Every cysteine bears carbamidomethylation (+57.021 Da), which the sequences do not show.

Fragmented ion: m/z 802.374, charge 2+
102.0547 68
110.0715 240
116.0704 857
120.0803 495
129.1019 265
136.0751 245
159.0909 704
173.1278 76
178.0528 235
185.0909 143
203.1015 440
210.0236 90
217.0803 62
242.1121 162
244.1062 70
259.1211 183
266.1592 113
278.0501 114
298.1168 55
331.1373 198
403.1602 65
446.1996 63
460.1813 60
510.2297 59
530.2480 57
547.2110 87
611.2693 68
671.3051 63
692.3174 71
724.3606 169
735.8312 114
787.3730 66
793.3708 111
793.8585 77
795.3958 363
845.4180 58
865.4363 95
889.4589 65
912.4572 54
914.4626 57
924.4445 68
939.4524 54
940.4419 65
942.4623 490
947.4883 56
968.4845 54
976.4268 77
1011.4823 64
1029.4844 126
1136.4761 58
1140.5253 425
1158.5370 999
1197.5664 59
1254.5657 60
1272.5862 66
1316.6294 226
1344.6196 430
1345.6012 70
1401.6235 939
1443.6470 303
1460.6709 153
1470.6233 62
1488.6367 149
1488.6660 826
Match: HKEDTLAFSEWGSP (firm, 99%)
Modified residues: none | Calculated monoisotopic mass: 1602.7314 Da | Share of listed intensity explained: 75% | Backbone bonds with an ion: 11 of 13 | Source protein: Pancreatic polypeptide prohormone (PPY, P01298)
Marked peaks: {"y1+": 116.0704, "y2+": 203.1015, "y4+": 446.1996, "b2+": 266.1592, "b4+": 510.2297, "b5+": 611.2693, "b6+": 724.3606, "b7+": 795.3958, "b8+": 942.4623, "b9+": 1029.4844, "b10+": 1158.5370, "b11+": 1344.6196, "b12+": 1401.6235, "b13+": 1488.6660, "y2-H2O+": 185.0909, "y3-H2O+": 242.1121, "b8-H2O+": 924.4445, "b9-H2O+": 1011.4823, "b10-H2O+": 1140.5253, "b12-H2O++": 692.3174, "b13-H2O++": 735.8312, "a8+": 914.4626, "a13+": 1460.6709, "precursor-H2O++": 793.3708, "precursor-NH3++": 793.8585, "int. DT": 217.0803, "int. WG": 244.1062, "int. WGS": 331.1373, "int. SEW": 403.1602, "int. SEWG": 460.1813, "imm E": 102.0547, "imm H": 110.0715, "imm F": 120.0803, "imm W": 159.0909}

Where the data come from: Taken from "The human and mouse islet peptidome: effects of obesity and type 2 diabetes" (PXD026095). Species listed for the study: Homo sapiens and Mus musculus. Protease digestion: not performed. The experiment used Q Exactive as its mass spectrometer.